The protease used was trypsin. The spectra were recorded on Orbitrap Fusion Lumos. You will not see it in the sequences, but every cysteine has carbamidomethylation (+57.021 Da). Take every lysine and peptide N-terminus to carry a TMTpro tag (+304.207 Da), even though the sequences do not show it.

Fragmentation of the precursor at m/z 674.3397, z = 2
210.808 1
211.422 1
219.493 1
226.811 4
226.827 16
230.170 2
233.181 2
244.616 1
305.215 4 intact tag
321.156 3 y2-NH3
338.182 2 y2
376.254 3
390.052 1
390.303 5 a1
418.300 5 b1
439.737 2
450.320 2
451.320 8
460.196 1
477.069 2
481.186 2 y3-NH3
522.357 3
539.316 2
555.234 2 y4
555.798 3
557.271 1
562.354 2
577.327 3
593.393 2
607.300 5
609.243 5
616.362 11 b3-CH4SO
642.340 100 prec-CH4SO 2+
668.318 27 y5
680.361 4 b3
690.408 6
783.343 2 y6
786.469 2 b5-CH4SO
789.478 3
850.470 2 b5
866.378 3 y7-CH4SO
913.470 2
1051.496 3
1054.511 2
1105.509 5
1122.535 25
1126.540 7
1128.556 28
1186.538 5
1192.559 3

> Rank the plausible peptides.
* LM[Oxidation]DLGCYR, 0.99

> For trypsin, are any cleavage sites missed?
No, none.

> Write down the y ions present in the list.
y2, y4, y5 and y6.

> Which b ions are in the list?
b1, b3 and b5.

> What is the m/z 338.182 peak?
The m/z 338.182 peak is y2, meaning the last 2 residues (YR), charge 1+.